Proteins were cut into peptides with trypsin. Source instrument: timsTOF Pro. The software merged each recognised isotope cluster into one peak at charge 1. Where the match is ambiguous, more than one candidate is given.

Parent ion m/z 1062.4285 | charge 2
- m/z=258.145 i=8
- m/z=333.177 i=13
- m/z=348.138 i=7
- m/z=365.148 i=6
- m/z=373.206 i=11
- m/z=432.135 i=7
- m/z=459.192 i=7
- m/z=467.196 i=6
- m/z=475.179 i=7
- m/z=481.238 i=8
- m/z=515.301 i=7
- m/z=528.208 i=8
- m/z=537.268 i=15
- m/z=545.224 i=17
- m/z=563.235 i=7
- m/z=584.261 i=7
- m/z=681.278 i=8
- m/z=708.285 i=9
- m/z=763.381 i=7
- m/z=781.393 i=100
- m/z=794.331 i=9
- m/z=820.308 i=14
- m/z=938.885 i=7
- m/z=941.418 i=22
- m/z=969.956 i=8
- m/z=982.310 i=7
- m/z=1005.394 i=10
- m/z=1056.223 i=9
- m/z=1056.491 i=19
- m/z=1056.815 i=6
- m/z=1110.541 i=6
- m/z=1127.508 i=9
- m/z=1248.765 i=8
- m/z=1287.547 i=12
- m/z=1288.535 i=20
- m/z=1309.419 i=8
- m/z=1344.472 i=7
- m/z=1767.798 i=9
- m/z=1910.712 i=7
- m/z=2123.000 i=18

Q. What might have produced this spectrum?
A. DDINSYEC(+57.02)WC(+57.02)PFGFEGK
Estimated confidence: near certain, 99%

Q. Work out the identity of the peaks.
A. 333.177 y3, 537.268 y5, 781.393 y7, 941.418 y8, 1127.508 y9, 1287.547 y10, 545.224 b5, 708.285 b6, 763.381 y7-H2O, 938.885 y15-NH3(2+), 820.308 b7-NH3, 365.148 internal NSY

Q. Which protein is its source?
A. Coagulation factor IX (F9, P00740), residues 110 to 126.

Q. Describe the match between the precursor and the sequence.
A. Error +1.1 ppm vs. calculated m/z 1062.4273.

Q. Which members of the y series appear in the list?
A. y3, y5, y7, y8, y9 and y10.

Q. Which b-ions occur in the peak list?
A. b5 and b6.